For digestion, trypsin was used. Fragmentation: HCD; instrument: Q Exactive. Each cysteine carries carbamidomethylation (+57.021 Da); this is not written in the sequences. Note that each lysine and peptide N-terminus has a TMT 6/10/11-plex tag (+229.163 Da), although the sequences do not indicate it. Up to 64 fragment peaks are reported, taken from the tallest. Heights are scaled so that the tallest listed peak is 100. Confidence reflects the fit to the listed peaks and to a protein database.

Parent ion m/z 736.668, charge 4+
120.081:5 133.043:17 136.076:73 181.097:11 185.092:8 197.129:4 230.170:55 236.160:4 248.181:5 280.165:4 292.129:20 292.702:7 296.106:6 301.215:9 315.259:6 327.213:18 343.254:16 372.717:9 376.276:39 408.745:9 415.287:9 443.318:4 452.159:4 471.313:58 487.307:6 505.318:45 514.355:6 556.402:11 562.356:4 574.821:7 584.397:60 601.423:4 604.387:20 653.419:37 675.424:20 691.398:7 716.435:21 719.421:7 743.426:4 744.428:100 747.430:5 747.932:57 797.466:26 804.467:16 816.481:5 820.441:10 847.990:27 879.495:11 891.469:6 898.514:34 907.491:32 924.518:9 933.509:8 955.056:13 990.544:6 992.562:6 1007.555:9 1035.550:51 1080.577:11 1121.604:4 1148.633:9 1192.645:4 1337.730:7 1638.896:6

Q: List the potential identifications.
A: LQLCYQLTTVGKFEEAVEK
Conf.: 0.99
Other candidates: n/a

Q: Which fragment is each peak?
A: b4 (744.428); imm(Y) (136.076); b3 (584.397); b2 (471.313); y9²⁺ (747.932); cleaved tag (230.170); b6 (1035.550); y2 (505.318); y1 (376.276); y12²⁺ (898.514); b5 (907.491); y11²⁺ (847.990); y10²⁺ (797.466); a4 (716.435); y3 (604.387); y4 (675.424); int. YQ (292.129); imm(C(cam)) (133.043); y5 (804.467); b1 (343.254); y13²⁺ (955.056); y7 (1080.577); a3 (556.402); a5 (879.495); a6 (1007.555); b7 (1148.633); int. GK (415.287); y6 (933.509); y8²⁺ (719.421); int. GKFE (691.398); a1 (315.259); y2-H2O (487.307); int. VGK (514.355); imm(F) (120.081); int. GKF (562.356); int. CYQ (452.159); a2 (443.318)

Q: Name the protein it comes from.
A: Coatomer subunit alpha (COPA, P53621), residues 1010 to 1028.

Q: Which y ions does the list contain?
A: y1, y2, y3, y4, y5, y6, y7, y8, y9, y10, y11, y12 and y13.

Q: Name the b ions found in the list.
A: b1, b2, b3, b4, b5, b6 and b7.

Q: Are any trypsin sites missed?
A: 1: after K12.